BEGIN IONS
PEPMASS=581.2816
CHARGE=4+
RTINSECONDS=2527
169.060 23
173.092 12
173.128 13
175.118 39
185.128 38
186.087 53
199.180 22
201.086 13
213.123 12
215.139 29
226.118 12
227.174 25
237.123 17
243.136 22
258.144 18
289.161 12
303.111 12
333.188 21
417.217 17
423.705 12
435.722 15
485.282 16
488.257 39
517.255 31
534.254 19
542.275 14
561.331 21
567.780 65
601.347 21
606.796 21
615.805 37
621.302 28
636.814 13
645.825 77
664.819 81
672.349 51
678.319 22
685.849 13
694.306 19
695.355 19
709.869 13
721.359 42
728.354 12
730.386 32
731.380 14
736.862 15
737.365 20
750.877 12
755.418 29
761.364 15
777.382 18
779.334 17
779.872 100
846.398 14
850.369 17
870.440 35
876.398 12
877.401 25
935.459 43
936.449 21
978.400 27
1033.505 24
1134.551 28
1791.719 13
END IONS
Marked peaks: 175.118 y1; 289.161 y2; 417.217 y3; 488.257 y4; 534.254 b4; 542.275 y9-H2O^2; 601.347 y5; 606.796 y10-H2O^2; 615.805 y10^2; 672.349 y11^2; 728.354 y12-NH3^2; 730.386 y6; 736.862 y12^2; 737.365 y12^2 iso1; 779.334 b6; 850.369 b7
Call: KFEEMNAELEENKELAQNR
Conf.: high
PTMs: none | Formula: C97H156N28O36S | Mass error: +0.7 ppm | Explained intensity: 23% | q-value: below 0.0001 | Protein: E3 ubiquitin-protein ligase BRE1A (RNF20, Q5VTR2) | Protein positions: 324-342 | Taxon: Homo sapiens | Observed mass: 2321.097 Da

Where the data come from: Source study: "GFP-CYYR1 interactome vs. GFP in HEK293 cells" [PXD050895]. Organism(s): Homo sapiens. The sample: strain: HEK293; material: cell lysate; extract: GFP-Trap affinity pull-down. Protein cleavage by trypsin. Note that the data were acquired on Q Exactive HF-X with HCD fragmentation.